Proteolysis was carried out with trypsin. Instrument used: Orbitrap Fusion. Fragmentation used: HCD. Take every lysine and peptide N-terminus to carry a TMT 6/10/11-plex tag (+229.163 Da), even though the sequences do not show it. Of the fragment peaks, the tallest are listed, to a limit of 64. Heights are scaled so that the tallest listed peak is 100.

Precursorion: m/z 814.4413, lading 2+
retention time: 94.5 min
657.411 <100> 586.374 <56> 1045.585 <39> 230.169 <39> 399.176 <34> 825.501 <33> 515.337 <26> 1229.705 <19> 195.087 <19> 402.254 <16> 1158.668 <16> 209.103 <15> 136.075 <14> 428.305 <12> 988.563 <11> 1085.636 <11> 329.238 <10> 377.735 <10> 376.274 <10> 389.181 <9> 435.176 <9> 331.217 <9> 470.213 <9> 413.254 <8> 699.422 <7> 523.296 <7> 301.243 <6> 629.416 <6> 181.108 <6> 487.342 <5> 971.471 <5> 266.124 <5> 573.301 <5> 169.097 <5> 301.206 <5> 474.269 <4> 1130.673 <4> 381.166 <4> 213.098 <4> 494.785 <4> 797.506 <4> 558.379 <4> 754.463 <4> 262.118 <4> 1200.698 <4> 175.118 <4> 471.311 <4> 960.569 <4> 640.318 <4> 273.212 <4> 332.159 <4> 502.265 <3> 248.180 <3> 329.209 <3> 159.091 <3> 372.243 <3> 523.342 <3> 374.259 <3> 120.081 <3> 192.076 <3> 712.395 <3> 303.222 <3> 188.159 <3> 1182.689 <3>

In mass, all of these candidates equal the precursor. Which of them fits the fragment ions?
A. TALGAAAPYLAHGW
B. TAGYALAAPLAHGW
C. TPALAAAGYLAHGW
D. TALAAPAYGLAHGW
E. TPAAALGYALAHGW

TALAAPAYGLAHGW, choice D. Matched b and y ions stand at 10 for A, 9 for B, 10 for C, 17 for D and 9 for E.

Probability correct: 0.99
Peak annotations: 136.08 = Y immonium, 159.09 = W immonium, 169.10 = internal AP, 181.11 = internal AH-CO, 195.09 = internal HG, 209.10 = internal AH, 230.17 = tag ion, 262.12 = y_2, 266.12 = internal AHG, 303.22 = a_1, 331.22 = b_1, 332.16 = internal PAY, 374.26 = a_2, 381.17 = y_3-H2O, 389.18 = internal PAYG, 399.18 = y_3, 402.25 = b_2, 470.21 = y_4, 487.34 = a_3, 502.27 = internal PAYGL, 515.34 = b_3, 558.38 = a_4, 573.30 = internal PAYGLA, 586.37 = b_4, 629.42 = a_5, 640.32 = y_6, 657.41 = b_5, 712.40 = b_13²⁺, 754.46 = b_6, 797.51 = a_7, 825.50 = b_7, 960.57 = a_8, 971.47 = y_9, 988.56 = b_8, 1045.59 = b_9, 1130.67 = a_10, 1158.67 = b_10, 1229.71 = b_11